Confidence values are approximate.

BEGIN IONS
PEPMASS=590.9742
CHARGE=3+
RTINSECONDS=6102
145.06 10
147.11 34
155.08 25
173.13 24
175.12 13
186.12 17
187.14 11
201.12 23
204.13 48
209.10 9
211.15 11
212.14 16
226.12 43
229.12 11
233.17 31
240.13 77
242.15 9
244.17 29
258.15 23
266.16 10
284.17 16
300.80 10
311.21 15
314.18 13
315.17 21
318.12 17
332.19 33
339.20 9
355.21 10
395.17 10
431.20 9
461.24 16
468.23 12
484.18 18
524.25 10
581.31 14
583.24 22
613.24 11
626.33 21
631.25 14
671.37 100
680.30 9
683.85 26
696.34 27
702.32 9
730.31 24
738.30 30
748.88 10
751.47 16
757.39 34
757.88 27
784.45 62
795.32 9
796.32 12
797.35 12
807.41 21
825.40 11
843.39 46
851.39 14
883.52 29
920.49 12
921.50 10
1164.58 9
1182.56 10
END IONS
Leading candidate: GSIFN(deam)SGSHVLPLEQGK
Estimated probability: 0.98
Matched intensity: 47%; Measured neutral mass: 1769.901 Da; Order taken from the database: G1-S2, S6-H9, P12-L13
Peaks accounted for:
  145.06 b2
  147.11 y1
  173.13 int(SI-CO)
  186.12 y2-H2O
  201.12 int(SI)
  204.13 y2
  211.15 int(LP)
  240.13 b3-H2O
  258.15 b3
  314.18 y3-H2O
  315.17 y3-NH3
  332.19 y3
  461.24 y4
  626.33 y12++
  671.37 y6
  683.85 y13++
  748.88 y14-NH3++
  757.39 y14++
  784.45 y7
  883.52 y8

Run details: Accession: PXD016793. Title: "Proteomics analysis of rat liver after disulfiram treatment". Species sampled: Rattus norvegicus. Conditions of this sample: strain: Sprague-Dawley; material: liver; treatment: none (standard diet alone); dose: 0 mg/kg body weight; medium: standard diet; time: 12 weeks. The protease used was trypsin. Instrument = Q Exactive; fragmentation = HCD.